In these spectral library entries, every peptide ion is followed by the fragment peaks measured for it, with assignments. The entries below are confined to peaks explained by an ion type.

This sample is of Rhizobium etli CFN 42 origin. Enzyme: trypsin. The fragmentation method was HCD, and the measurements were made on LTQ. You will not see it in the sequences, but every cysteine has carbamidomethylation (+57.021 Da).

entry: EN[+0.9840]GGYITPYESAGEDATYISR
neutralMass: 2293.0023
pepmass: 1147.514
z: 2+
mz: [136.077, 175.120, 215.140, 227.067, 230.078, 233.130, 261.124, 262.152, 278.115, 284.089, 293.113, 341.111, 359.121, 375.237, 390.169, 393.141, 494.190, 504.175, 522.186, 538.300, 607.272, 617.257, 635.272, 639.350, 710.385, 718.307, 736.319, 779.859, 825.411, 830.383, 954.460, 1011.475, 1082.518, 1169.547, 1280.590, 1298.593, 1461.657, 1540.703, 1558.709, 1641.751, 1659.756, 1772.830]
relInt: [178, 54, 64, 15, 32, 35, 43, 71, 68, 15, 16, 90, 39, 46, 46, 85, 143, 112, 134, 43, 56, 33, 31, 32, 214, 92, 43, 77, 76, 43, 36, 161, 117, 280, 16, 128, 67, 51, 999, 30, 252, 61]
ann: ["imm Y", "y1", "int(IT)", "b2-H2O", "int(N[+0.9840]GG)", "int(PY-CO)", "int(PY)", "y2", "int(GGY)", "b3-H2O", "int(YE)", "b4-H2O", "b4", "y3", "int(PYE)", "int(N[+0.9840]GGY)", "a5", "b5-H2O", "b5", "y4", "a6", "b6-H2O", "b6", "y5", "y6", "b7-H2O", "b7", "y14²⁺", "y7", "y15²⁺", "y8", "y9", "y10", "y11", "y12-H2O", "y12", "y13", "y14-H2O", "y14", "y15-H2O", "y15", "y16"]
Est. probability: 0.95

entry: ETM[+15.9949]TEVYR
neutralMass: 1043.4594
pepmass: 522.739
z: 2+
mz: [158.093, 175.120, 213.088, 231.098, 338.184, 360.124, 398.688, 437.252, 449.212, 461.173, 566.296, 649.333, 667.344, 750.381, 814.376]
relInt: [139, 999, 186, 112, 652, 165, 146, 734, 128, 126, 738, 277, 995, 186, 316]
ann: ["y1-NH3", "y1", "b2-H2O", "b2", "y2", "b3-H2O", "y6-H2O²⁺", "y3", "y7-H2O²⁺", "b4-H2O", "y4", "y5-H2O", "y5", "y6-CH4SO", "y6"]
Est. probability: 0.99

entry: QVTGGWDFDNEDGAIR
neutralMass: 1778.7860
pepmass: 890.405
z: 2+
mz: [120.082, 159.093, 175.120, 200.140, 210.125, 228.136, 311.173, 312.157, 329.184, 369.177, 416.263, 426.200, 531.290, 612.281, 660.334, 726.323, 774.378, 881.398, 1036.473, 1134.474, 1151.500, 1337.581, 1394.604, 1451.625, 1552.673]
relInt: [120, 235, 350, 725, 144, 247, 89, 111, 89, 121, 615, 223, 147, 94, 118, 108, 458, 516, 742, 89, 999, 258, 257, 455, 686]
ann: ["imm F", "imm W", "y1", "a2", "b2-H2O", "b2", "b3-H2O", "b3-NH3", "b3", "b4-NH3", "y4", "b5-NH3", "y5", "b6-NH3", "y6", "y13²⁺", "y7", "p-H2O²⁺", "y9", "y10-NH3", "y10", "y11", "y12", "y13", "y14"]
Est. probability: 0.99

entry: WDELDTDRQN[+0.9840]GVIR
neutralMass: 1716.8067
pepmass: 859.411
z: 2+
mz: [175.120, 422.245, 444.295, 530.283, 559.321, 644.339, 708.860, 850.898, 1274.534]
relInt: [708, 354, 999, 485, 115, 143, 653, 287, 867]
ann: ["y1", "y7²⁺", "y4", "y9²⁺", "y5", "y11²⁺", "y12²⁺", "p-NH3²⁺", "b10"]
Est. probability: 0.99

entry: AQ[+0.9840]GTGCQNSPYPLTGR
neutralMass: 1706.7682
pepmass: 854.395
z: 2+
mz: [133.044, 159.077, 173.093, 175.120, 201.087, 216.099, 218.060, 232.142, 330.142, 333.189, 341.148, 446.274, 543.327, 558.200, 686.262, 706.395, 800.304, 803.444, 809.872, 845.883, 887.333, 888.319, 890.477, 905.344, 987.496, 1004.522, 1115.550, 1132.580, 1147.443, 1148.433, 1165.457, 1292.606, 1349.628, 1507.697]
relInt: [34, 23, 28, 105, 82, 22, 23, 247, 21, 307, 26, 38, 999, 24, 25, 62, 34, 875, 20, 66, 38, 25, 457, 32, 27, 396, 33, 266, 25, 32, 38, 112, 263, 107]
ann: ["imm C(cam)", "int(GT)", "a2", "y1", "b2", "int(GTG)", "int(GC)", "y2", "int(QNS)", "y3", "b4-H2O", "y4", "y5", "b6-H2O", "b7-H2O", "y6", "b8-H2O", "y7", "y15-H2O²⁺", "p-NH3²⁺", "b9-H2O", "b9-NH3", "y8", "b9", "y9-NH3", "y9", "y10-NH3", "y10", "b11-H2O", "b11-NH3", "b11", "y11", "y12", "y14"]
Est. probability: 0.98